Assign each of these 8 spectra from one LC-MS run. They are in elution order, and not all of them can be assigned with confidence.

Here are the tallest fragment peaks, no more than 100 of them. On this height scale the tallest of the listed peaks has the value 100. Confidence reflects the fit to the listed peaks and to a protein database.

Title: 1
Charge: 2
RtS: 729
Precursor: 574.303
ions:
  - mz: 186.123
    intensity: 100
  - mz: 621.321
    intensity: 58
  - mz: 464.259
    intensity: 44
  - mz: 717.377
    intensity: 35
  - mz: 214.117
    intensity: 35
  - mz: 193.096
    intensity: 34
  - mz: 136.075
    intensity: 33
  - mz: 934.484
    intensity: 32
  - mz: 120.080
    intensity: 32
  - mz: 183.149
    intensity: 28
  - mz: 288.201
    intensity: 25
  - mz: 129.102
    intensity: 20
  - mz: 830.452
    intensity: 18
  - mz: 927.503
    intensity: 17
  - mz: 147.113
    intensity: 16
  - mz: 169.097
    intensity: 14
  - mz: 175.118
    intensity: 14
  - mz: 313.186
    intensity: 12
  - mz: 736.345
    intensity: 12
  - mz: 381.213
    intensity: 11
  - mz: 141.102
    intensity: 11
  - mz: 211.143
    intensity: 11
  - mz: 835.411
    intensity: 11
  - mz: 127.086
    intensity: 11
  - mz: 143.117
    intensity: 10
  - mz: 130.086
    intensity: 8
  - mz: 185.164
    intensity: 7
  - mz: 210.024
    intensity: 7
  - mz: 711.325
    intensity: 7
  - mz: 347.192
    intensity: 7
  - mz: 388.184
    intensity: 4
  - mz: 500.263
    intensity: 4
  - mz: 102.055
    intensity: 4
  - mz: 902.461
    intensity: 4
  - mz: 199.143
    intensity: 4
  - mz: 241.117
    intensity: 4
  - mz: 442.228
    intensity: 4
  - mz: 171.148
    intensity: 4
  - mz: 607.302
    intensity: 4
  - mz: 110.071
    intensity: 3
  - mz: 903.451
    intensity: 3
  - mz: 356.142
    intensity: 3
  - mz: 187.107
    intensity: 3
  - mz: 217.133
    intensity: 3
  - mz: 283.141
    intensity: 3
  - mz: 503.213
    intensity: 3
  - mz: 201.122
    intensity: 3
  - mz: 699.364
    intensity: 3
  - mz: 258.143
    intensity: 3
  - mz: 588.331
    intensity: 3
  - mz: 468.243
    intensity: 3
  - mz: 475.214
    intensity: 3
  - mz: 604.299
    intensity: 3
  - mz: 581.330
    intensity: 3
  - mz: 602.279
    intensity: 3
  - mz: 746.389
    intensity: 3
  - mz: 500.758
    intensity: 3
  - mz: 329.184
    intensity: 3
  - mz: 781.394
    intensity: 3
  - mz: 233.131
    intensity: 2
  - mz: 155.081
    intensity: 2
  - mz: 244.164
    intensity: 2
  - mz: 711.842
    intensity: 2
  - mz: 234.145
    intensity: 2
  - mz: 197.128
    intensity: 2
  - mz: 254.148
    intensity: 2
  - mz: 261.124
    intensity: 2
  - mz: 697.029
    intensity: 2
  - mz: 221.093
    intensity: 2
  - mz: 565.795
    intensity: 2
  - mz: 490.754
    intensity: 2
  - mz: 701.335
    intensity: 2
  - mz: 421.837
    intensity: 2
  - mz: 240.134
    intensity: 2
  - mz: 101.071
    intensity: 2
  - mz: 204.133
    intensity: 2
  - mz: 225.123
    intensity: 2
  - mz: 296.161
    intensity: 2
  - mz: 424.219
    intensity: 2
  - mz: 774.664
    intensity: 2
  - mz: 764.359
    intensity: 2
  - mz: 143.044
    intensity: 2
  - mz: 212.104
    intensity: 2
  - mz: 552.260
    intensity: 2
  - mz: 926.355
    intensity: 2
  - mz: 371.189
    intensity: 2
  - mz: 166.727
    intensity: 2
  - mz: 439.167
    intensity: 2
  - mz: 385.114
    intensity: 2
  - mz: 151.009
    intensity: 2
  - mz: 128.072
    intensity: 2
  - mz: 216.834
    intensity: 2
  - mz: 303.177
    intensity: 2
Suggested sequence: NVVVDPE(me)FSK (90%)
Chemical formula: C52H82N12O17; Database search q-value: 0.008; Source protein: Probable methylmalonate-semialdehyde/malonate-semialdehyde dehydrogenase [acylating], mitochondrial (mmsdh, Q54I10); Protein positions: 377-386; Taxon: Dictyostelium discoideum; Observed mass: 1146.591 Da
Ion assignments:
147.113 → y1
234.145 → y2
381.213 → y3
621.321 → y5
736.345 → y6
835.411 → y7
934.484 → y8
214.117 → b2
313.186 → b3
129.102 → y1-H2O
130.086 → y1-NH3
604.299 → y5-NH3
296.161 → b3-NH3
607.302 → b6-NH3
186.123 → a2
565.795 → parent-NH3 2+
171.148 → int(VV-CO)
199.143 → int(VV)
241.117 → int(PE(me))
356.142 → int(DPE(me))
388.184 → int(PE(me)F)
475.214 → int(PE(me)FS)
503.213 → int(DPE(me)F)
120.080 → immonium F

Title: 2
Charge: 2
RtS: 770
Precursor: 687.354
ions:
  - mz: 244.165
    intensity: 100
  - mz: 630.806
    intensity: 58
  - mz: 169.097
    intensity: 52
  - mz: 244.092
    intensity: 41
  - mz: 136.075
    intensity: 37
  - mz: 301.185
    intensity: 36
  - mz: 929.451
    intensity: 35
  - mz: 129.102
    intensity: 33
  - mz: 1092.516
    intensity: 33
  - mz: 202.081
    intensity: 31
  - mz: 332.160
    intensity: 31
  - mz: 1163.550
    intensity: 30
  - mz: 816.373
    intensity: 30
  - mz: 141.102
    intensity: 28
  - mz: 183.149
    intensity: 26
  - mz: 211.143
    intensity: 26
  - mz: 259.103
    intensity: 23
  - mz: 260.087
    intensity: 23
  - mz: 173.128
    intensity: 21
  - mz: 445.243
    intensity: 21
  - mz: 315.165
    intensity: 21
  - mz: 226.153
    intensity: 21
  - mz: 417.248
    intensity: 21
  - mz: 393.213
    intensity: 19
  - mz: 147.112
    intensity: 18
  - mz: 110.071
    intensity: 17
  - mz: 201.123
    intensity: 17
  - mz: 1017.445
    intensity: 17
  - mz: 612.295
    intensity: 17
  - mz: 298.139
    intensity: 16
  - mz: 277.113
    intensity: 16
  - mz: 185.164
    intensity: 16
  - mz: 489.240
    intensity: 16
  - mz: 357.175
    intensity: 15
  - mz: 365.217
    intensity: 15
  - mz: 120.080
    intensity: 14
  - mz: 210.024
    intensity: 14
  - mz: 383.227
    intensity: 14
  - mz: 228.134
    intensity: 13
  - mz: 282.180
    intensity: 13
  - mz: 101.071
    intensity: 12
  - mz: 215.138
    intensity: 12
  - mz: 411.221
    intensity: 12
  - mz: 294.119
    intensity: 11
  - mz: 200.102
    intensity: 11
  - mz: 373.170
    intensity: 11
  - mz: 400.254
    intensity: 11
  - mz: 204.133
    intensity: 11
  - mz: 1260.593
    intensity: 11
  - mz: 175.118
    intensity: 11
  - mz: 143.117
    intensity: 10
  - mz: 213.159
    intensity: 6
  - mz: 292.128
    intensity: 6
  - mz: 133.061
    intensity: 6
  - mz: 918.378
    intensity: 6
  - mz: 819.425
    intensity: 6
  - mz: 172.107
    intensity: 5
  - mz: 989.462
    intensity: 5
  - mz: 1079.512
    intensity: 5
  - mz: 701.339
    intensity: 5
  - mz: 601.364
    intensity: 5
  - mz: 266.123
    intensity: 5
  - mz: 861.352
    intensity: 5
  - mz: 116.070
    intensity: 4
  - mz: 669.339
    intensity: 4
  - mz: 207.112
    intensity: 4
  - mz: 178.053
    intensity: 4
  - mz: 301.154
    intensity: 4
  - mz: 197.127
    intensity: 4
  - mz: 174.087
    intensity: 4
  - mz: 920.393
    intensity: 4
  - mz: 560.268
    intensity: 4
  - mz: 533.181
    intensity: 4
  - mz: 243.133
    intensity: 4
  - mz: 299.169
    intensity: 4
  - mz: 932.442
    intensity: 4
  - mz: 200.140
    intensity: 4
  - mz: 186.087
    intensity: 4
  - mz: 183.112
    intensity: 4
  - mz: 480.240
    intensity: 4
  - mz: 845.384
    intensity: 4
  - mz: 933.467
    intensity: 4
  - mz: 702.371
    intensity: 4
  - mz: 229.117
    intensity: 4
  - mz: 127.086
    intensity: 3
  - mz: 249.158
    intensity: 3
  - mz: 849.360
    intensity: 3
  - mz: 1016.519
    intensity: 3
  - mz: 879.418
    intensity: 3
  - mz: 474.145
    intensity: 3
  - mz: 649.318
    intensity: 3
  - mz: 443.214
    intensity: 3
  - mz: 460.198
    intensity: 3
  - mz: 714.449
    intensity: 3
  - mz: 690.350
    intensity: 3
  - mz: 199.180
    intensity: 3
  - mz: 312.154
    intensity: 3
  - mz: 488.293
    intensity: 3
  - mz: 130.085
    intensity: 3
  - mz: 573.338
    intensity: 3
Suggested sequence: IPAYLDD(cam)EGVPK (20%); IPAYLDDE(cam)GVPK (15%)
The peaks do not settle the modification site.
Observed mass: 1372.693 Da
Ion assignments under the best match:
147.112 → y1
244.165 → y2
400.254 → y4
701.339 → y6
816.373 → y7
929.451 → y8
1092.516 → y9
1163.550 → y10
630.806 → y11 2+
211.143 → b2
282.180 → b3
445.243 → b4
129.102 → y1-H2O
130.085 → y1-NH3
226.153 → y2-H2O
383.227 → y4-NH3
183.149 → a2
417.248 → a4
332.160 → int(PAY)
474.145 → int(DD(cam)EG)
560.268 → int(PAYLD)
136.075 → immonium Y

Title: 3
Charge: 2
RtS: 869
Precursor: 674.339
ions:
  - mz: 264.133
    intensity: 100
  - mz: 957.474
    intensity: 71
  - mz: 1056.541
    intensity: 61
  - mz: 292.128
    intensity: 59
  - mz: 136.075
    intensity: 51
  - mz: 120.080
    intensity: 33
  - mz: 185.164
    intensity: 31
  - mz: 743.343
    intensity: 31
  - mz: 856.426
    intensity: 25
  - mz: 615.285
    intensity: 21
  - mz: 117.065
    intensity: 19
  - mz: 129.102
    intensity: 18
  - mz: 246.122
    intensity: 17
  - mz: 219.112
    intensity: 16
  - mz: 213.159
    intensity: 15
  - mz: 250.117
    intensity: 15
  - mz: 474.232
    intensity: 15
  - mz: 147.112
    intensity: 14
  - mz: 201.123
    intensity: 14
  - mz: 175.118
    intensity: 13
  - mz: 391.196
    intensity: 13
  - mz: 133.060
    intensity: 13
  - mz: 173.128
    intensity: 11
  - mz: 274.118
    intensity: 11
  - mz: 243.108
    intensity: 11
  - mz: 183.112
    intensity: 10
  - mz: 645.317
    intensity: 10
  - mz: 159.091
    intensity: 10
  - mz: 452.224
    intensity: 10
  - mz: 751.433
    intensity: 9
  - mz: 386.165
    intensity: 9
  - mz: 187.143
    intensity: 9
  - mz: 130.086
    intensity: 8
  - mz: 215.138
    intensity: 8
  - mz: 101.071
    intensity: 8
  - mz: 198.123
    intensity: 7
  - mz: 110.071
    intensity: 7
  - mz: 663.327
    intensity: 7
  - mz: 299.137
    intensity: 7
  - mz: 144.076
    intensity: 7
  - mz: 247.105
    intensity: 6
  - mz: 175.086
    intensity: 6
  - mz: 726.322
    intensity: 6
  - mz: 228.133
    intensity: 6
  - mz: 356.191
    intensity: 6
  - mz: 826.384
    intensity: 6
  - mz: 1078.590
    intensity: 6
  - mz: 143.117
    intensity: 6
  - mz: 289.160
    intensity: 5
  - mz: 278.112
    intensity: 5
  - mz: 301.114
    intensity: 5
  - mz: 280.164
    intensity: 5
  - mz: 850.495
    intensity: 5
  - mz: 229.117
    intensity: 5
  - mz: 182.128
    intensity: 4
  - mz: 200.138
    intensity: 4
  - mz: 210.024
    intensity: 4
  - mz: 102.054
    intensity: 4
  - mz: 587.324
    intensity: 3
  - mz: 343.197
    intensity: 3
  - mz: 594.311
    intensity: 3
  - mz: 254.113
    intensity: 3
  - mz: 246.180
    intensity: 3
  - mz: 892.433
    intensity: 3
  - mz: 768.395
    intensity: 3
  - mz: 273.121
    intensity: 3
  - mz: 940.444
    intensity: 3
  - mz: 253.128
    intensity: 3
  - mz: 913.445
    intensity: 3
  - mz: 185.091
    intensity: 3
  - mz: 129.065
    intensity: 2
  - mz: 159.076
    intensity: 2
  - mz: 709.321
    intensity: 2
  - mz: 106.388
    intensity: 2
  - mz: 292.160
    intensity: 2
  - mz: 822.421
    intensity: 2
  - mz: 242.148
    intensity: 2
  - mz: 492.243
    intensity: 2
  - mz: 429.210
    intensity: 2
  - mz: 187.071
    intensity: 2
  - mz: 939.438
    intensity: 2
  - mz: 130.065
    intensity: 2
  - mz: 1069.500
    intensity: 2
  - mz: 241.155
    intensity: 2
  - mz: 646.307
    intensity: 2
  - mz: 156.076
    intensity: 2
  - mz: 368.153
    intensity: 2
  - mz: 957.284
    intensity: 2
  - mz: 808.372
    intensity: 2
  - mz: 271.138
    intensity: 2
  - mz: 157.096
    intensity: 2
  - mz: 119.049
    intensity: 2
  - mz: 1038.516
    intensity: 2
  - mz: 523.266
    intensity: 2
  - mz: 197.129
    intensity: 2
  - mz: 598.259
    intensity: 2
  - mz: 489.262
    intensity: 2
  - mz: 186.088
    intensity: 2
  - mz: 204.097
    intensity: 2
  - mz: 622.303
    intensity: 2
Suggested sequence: (cam)-SFVTLQYYNR (65%)
Observed mass: 1346.663 Da
Ion assignments:
175.118 → y1
289.160 → y2
452.224 → y3
615.285 → y4
743.343 → y5
856.426 → y6
957.474 → y7
1056.541 → y8
292.128 → b2
391.196 → b3
492.243 → b4
598.259 → y4-NH3
726.322 → y5-NH3
940.444 → y7-NH3
274.118 → b2-H2O
474.232 → b4-H2O
117.065 → a1
264.133 → a2
173.128 → int(VT-CO)
183.112 → int(VT-H2O)
187.143 → int(TL-CO)
197.129 → int(TL-H2O)
201.123 → int(VT)
215.138 → int(TL)
242.148 → int(LQ)
250.117 → int(YN-CO)
278.112 → int(YN)
343.197 → int(TLQ)
101.071 → immonium Q
120.080 → immonium F
136.075 → immonium Y

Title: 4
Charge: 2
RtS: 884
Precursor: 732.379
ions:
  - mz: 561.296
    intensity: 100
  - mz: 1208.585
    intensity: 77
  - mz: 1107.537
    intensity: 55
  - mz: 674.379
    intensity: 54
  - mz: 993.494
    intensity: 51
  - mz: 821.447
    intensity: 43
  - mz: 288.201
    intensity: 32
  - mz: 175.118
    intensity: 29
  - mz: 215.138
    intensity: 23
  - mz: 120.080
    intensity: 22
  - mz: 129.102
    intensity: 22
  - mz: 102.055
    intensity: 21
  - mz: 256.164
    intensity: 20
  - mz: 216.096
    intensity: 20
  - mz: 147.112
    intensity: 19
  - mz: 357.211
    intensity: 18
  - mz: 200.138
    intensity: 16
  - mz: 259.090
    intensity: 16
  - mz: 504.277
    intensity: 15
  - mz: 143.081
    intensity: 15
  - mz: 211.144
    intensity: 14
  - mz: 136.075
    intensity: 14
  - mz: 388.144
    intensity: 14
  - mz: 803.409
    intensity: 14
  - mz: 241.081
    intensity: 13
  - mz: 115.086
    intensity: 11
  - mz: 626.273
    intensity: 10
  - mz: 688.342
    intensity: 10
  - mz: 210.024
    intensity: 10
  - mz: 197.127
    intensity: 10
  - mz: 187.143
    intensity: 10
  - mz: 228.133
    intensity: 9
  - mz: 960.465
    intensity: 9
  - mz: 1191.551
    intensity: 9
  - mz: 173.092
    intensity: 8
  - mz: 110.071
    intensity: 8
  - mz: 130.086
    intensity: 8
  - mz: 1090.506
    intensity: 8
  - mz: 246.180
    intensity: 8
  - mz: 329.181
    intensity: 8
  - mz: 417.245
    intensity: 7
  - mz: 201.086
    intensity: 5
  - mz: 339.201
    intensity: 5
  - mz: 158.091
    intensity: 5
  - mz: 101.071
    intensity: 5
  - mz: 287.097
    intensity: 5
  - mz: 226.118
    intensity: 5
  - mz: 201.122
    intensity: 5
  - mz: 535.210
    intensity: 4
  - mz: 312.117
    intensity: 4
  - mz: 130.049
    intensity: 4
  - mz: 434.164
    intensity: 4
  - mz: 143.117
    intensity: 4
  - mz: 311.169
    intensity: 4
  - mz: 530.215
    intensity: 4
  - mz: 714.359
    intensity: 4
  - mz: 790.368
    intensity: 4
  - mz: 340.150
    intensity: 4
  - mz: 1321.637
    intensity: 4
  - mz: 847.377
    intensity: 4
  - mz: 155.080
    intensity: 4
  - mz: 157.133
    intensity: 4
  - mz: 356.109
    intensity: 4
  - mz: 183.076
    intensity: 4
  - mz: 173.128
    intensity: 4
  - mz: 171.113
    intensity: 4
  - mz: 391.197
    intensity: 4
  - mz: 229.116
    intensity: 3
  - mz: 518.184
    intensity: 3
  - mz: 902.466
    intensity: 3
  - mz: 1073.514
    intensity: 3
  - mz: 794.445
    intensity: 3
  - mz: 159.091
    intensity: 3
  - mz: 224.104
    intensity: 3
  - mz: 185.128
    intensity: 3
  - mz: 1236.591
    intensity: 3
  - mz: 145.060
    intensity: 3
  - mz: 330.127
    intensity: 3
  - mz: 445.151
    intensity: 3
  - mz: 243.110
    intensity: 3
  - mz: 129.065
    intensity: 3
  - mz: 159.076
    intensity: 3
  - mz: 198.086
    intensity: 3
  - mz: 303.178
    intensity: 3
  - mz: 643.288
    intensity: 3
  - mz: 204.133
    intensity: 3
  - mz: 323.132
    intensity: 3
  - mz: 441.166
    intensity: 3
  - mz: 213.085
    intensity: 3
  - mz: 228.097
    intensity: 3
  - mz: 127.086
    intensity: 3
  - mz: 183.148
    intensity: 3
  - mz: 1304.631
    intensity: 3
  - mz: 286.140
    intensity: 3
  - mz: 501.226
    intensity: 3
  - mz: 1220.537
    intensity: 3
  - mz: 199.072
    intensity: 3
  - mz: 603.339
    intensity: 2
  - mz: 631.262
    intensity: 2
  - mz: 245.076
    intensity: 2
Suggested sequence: AAITND(cam)FIGSELR (90%)
Chemical formula: C63H102N18O22; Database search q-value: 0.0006; Source protein: Mitochondrial-processing peptidase subunit beta (mppB, Q4W6B5); Protein positions: 253-265; Taxon: Dictyostelium discoideum; Observed mass: 1462.743 Da
Ion assignments:
175.118 → y1
288.201 → y2
417.245 → y3
504.277 → y4
561.296 → y5
674.379 → y6
821.447 → y7
993.494 → y8
1107.537 → y9
1208.585 → y10
143.081 → b2
256.164 → b3
357.211 → b4
790.368 → b7
960.465 → b9
158.091 → y1-NH3
329.181 → y6-NH3 2+
1090.506 → y9-NH3
1191.551 → y10-NH3
1304.631 → y11-NH3
688.342 → y12-NH3 2+
339.201 → b4-H2O
626.273 → b6-NH3
115.086 → a2
143.117 → int(IG-CO)
145.060 → int(GS)
157.133 → int(AI-CO)
171.113 → int(IG)
185.128 → int(AI)
187.143 → int(IT-CO)
197.127 → int(IT-H2O)
198.086 → int(TN-H2O)
215.138 → int(IT)
216.096 → int(TN)
287.097 → int(ND(cam))
388.144 → int(TND(cam))
434.164 → int(ND(cam)F)
501.226 → int(ITND(cam))
535.210 → int(TND(cam)F)
102.055 → immonium E
120.080 → immonium F

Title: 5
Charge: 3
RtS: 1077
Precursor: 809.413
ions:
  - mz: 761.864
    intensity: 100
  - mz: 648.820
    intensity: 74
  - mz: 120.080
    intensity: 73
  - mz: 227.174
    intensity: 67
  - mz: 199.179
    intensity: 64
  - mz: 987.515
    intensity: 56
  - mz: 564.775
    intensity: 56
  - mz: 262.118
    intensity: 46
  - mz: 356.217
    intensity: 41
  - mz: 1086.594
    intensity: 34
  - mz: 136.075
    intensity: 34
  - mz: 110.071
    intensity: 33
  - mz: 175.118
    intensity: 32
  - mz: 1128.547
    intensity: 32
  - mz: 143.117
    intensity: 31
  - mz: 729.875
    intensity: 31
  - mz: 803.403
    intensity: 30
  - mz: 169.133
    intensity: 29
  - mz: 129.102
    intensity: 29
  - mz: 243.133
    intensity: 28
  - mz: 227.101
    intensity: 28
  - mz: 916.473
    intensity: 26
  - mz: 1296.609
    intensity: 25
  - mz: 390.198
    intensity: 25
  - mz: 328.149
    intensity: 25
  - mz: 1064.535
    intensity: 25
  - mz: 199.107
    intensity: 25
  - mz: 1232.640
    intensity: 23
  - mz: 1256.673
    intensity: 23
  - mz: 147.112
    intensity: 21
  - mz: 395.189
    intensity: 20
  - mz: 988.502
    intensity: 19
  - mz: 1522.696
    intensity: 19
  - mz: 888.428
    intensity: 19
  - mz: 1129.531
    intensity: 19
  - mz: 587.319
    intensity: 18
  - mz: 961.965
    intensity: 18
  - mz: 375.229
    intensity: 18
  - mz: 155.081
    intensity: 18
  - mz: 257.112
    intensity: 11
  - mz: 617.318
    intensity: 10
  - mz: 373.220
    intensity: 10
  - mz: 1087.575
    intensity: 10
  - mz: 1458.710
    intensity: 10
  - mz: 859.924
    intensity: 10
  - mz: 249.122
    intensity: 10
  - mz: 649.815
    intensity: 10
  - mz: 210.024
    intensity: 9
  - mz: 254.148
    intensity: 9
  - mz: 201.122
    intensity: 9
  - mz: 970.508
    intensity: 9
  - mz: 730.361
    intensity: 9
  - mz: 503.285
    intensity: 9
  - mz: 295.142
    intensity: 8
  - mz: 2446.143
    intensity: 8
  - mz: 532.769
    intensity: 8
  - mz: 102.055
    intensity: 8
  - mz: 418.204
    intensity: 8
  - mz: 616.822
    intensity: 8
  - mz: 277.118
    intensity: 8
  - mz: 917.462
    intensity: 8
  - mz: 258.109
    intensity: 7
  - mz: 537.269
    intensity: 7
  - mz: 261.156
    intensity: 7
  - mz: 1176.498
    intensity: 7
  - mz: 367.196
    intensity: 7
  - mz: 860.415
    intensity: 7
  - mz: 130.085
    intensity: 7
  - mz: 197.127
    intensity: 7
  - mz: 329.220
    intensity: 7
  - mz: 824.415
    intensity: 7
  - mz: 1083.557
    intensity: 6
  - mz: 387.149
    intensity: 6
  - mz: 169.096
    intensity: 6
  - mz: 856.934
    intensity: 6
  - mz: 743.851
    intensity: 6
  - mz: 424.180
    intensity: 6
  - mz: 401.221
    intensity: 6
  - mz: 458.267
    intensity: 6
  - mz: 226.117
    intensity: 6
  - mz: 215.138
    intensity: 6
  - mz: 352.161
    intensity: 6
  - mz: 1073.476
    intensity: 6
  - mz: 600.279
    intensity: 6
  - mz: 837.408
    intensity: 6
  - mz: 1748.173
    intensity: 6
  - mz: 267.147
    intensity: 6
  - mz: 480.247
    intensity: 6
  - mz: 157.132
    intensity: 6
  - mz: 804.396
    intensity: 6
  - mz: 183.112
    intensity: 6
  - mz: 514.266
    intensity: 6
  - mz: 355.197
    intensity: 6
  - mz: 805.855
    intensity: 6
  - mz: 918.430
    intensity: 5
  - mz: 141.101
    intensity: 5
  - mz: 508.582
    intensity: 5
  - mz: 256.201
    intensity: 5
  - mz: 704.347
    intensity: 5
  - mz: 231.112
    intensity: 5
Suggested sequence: ILEFFGPVPEPAPGHSIM(ox)DTVR at M+1 (99%)
Chemical formula: C111H169N27O32S; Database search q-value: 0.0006; Source protein: Dual specificity protein kinase shkC (shkC, Q54Y55); Protein positions: 368-389; Taxon: Dictyostelium discoideum; Observed mass: 2425.217 Da (M+1 peak)
Ion assignments:
175.118 → y1
375.229 → y3
837.408 → y7
1128.547 → y10
564.775 → y10 2+
1296.609 → y12
648.820 → y12 2+
1522.696 → y14
761.864 → y14 2+
859.924 → y16 2+
888.428 → y17 2+
961.965 → y18 2+
227.174 → b2
356.217 → b3
503.285 → b4
616.822 → y12-CH4SO 2+
704.347 → y13-H2O 2+
199.179 → a2
803.403 → parent-NH3 3+
226.117 → int(APG)
254.148 → int(GPV)
352.161 → int(FFG)
390.198 → int(LEF)
395.189 → int(PEPA)
537.269 → int(LEFF)
102.055 → immonium E
110.071 → immonium H
120.080 → immonium F

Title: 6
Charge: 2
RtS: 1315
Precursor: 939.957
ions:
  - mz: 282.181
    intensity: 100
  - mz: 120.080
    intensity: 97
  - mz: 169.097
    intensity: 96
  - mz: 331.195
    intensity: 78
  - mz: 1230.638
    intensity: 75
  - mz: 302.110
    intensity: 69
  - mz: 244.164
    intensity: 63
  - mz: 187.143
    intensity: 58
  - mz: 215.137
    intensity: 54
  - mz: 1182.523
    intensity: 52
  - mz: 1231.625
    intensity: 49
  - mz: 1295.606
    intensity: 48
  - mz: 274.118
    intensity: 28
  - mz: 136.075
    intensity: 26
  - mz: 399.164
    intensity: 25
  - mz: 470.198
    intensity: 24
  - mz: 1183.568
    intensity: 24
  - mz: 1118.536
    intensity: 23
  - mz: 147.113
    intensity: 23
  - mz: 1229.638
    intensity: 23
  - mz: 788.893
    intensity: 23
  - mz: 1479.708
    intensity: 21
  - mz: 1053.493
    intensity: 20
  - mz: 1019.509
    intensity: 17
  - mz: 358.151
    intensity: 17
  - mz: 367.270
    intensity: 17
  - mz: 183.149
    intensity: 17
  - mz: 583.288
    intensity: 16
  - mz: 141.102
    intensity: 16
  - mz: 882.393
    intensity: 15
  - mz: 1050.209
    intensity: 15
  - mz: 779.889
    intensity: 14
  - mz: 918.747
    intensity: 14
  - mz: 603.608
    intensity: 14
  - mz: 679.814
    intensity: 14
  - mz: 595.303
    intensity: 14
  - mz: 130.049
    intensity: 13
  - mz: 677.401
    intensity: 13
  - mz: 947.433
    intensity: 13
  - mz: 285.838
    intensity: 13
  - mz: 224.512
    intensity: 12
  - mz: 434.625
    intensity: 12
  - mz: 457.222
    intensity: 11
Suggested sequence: DWPALIENSFM(ox)QVSPK at M+1 (99%)
Chemical formula: C85H128N20O26S; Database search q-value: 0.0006; Source protein: 4-aminobutyrate aminotransferase (gabT, Q55FI1); Protein positions: 134-149; Taxon: Dictyostelium discoideum; Observed mass: 1877.899 Da (M+1 peak)
Ion assignments:
147.113 → y1
244.164 → y2
331.195 → y3
1053.493 → y9
1182.523 → y10
1295.606 → y11
1479.708 → y13
788.893 → y14 2+
302.110 → b2
399.164 → b3
470.198 → b4
583.288 → b5
1118.536 → y10-CH4SO
1231.625 → y11-CH4SO
779.889 → y14-H2O 2+
274.118 → a2
141.102 → int(PA-CO)
169.097 → int(PA)
282.181 → int(PAL)
120.080 → immonium F

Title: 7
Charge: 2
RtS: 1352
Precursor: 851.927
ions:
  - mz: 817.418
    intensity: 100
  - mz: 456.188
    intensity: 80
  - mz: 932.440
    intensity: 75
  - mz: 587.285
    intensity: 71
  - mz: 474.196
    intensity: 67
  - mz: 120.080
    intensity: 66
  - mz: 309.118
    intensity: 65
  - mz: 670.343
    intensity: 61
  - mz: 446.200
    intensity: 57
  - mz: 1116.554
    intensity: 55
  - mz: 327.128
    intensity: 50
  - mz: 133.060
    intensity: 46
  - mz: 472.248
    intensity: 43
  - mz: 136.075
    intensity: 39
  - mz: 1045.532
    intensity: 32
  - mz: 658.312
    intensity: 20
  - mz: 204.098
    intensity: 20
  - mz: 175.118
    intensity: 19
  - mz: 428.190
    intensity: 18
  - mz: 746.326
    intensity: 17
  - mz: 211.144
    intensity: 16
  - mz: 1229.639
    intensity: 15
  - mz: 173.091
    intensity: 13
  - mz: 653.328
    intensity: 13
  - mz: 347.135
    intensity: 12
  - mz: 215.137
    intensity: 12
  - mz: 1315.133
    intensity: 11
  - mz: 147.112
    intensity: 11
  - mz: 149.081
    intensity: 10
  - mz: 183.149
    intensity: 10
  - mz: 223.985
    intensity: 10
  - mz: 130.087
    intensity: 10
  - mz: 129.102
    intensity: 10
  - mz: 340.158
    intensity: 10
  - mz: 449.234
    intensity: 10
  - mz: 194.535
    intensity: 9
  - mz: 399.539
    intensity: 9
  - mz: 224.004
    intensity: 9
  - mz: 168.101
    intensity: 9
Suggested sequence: GE(-h2o)GTFLAIDFPTPAER (60%); GEGT(-h2o)FLAIDFPTPAER (30%)
The peaks do not settle the modification site.
Source protein: 4-aminobutyrate aminotransferase (gabT, Q55FI1); Protein positions: 428-443; Taxon: Dictyostelium discoideum; Observed mass: 1701.839 Da
Ion assignments under the best match:
175.118 → y1
472.248 → y4
670.343 → y6
817.418 → y7
932.440 → y8
1045.532 → y9
1116.554 → y10
1229.639 → y11
327.128 → b4
474.196 → b5
587.285 → b6
658.312 → b7
653.328 → y6-NH3
309.118 → b4-H2O
456.188 → b5-H2O
446.200 → a5
120.080 → immonium F

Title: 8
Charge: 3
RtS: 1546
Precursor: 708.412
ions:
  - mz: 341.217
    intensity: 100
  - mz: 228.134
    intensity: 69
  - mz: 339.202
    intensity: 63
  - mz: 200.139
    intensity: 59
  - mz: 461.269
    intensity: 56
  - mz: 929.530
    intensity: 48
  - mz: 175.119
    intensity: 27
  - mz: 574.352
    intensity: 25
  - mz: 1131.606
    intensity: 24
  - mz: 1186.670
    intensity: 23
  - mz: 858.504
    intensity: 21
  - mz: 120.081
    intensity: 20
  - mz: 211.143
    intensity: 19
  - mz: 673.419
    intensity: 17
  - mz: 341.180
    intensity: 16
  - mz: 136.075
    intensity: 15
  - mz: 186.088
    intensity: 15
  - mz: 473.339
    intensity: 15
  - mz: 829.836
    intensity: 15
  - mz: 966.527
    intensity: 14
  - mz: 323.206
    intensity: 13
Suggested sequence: NLLPLQSGIGSIANAVIGGLSK at M+1 (90%)
Chemical formula: C94H164N26O29; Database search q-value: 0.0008; Source protein: Acetyl-CoA hydrolase (ach1, Q54K91); Protein positions: 280-301; Taxon: Dictyostelium discoideum; Observed mass: 2122.214 Da (M+1 peak)
Ion assignments:
461.269 → y5
574.352 → y6
673.419 → y7
858.504 → y9
929.530 → y10
1186.670 → y13
228.134 → b2
341.217 → b3
323.206 → b3-H2O
200.139 → a2
186.088 → int(AN)
211.143 → int(LP)
339.202 → int(PLQ)

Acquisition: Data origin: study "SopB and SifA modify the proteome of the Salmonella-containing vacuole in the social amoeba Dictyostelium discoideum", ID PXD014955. Species listed for the study: Dictyostelium discoideum and Salmonella enterica subsp. enterica serovar Typhimurium str. 14028S. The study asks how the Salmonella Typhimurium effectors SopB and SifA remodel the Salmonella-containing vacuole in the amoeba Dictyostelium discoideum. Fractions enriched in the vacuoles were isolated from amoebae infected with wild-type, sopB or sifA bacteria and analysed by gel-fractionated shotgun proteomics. Recorded for this sample: fraction: gel slice 5. Proteins were cut into peptides with trypsin. For these measurements the instrument was Q Exactive and fragmentation was done by HCD.